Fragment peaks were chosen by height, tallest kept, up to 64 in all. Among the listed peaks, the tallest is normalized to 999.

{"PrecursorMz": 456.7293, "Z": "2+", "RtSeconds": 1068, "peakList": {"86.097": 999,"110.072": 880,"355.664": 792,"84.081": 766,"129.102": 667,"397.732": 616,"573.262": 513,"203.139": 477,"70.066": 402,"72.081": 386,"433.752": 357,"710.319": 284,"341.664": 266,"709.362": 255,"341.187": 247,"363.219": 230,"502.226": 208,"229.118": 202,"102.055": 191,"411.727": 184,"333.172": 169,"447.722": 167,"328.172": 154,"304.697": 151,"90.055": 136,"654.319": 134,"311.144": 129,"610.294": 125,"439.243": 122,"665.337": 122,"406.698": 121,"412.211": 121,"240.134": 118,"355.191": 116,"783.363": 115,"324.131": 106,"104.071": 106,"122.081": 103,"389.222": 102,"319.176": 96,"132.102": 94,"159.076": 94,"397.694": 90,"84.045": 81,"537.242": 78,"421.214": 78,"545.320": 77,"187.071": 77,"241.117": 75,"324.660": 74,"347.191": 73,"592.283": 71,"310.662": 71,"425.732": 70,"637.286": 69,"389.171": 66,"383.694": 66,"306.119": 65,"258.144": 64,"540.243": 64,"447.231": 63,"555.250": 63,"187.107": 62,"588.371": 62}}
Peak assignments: 86.097 (L/I immonium), 110.072 (H immonium), 355.664 (b(6)++), 573.262 (b(5)), 203.139 (y(2)), 710.319 (b(6)), 502.226 (b(4)), 102.055 (E immonium), 447.722 (p-H2O++), 90.055 (y(1)), 412.211 (b(7)++), 324.131 (internal DAH), 84.045 (E-H2O immonium), 555.250 (b(5)-H2O)
Peptide call: RETDAHLA 90%
PTMs: none; Calculated monoisotopic mass: 911.4461 Da; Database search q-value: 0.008; Taxon: Homo sapiens; Precursor neutral mass: 911.444 Da; Residues the ladder does not order: R1-D4

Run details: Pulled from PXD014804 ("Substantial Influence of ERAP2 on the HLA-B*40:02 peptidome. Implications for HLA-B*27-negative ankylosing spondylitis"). In terms of species, the sample is from Homo sapiens. Sample conditions: strain: HMy2.C1R transfected with HLA-B*40:02; material: B lymphoblastoid cells; extract: HLA class I-bound peptides (W6/32 immunoaffinity, acid elution). The workflow contained no protease digestion step. Instrument: Q Exactive; fragmentation: HCD.